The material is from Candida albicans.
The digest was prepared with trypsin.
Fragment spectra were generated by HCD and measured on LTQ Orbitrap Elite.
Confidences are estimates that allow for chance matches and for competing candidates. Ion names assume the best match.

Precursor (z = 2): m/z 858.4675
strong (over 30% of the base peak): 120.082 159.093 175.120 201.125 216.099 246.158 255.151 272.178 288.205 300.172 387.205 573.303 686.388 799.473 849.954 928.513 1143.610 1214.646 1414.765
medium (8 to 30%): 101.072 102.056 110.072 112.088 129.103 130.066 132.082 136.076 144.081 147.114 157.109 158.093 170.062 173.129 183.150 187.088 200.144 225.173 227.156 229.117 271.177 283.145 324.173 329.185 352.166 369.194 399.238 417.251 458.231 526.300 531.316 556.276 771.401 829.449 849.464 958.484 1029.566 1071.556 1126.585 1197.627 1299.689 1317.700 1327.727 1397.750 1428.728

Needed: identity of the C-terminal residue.
Arginine (R).

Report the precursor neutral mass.
The neutral mass is 1714.920 Da, from (m/z − 1.00728) × 2.

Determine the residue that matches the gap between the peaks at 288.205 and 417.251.
gap=129.046; residue=glutamate (E); residue mass=129.043

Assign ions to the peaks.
{"175.120": "y1", "288.205": "y2", "417.251": "y3", "1317.700": "y11", "399.238": "b3", "829.449": "b7", "958.484": "b8", "1299.689": "b11", "1428.728": "b12", "157.109": "y1-H2O", "158.093": "y1-NH3", "271.177": "y2-NH3", "849.464": "p-H2O^2+", "849.954": "p-NH3^2+", "102.056": "Imm-E", "112.088": "Imm-R-NH3"}

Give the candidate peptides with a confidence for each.
RIESITEEIVEELR
How sure: 99%

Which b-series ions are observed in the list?
b3, b7, b8, b11 and b12.

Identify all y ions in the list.
y1, y2, y3 and y11.

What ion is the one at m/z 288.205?
Peak m/z 288.205 -> y2: the last 2 residues (LR), charge 1+.